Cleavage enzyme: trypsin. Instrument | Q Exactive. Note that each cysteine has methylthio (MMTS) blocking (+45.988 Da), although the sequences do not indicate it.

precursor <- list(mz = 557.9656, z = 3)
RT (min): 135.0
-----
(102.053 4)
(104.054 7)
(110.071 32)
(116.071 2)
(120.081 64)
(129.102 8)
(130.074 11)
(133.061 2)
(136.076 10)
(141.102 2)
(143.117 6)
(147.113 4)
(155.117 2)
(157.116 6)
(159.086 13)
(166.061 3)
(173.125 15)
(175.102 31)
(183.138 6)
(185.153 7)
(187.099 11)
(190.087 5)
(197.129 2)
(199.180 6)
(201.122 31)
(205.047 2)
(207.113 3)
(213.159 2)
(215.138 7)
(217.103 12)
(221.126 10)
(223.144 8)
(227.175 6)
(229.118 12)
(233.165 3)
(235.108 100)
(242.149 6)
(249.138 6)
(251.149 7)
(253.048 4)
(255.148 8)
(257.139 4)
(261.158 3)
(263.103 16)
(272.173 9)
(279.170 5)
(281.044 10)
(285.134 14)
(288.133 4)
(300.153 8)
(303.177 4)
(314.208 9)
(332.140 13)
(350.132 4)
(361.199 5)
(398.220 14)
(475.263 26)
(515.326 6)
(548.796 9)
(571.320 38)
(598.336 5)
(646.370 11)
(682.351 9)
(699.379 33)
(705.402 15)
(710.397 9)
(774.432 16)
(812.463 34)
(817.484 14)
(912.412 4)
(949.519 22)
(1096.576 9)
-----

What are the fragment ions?
y2 +PR 272.173; y5 +PTT 571.320; y6 +Q 699.379; y7 +I 812.463; y8 +H 949.519; y8++ 475.263; y9 +F 1096.576; y9++ 548.796; y12++ +SLL 705.402; b2 +DF 263.103; b3 +S 350.132; y2-NH3 255.148; y6-NH3 682.351; y7-NH3++ 398.220; a2 235.108; internal LL-CO 199.180; internal SL 201.122; internal LL 227.175; internal LF-CO 233.165; internal IQ 242.149; internal HI 251.149; internal FH-CO 257.139; internal LF 261.158; internal FH 285.134; internal PTT 300.153; internal SLL 314.208; immonium H 110.071; immonium F 120.081

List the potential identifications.
1. DFSLLFHIQPTTPR 99%

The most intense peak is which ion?
mz=235.108; ion=a2; description=the first 2 residues (DF), charge 1+, minus CO

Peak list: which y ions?
y2, y5, y6, y7, y8, y9 and y12.

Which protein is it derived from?
Collagen alpha-1(XVIII) chain (COL18A1, A0A8V0YMR4), residues 493 to 506; it is shared, with other genes numbering 1.

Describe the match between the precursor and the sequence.
m/z (calc) = 557.9666; error = -1.8 ppm.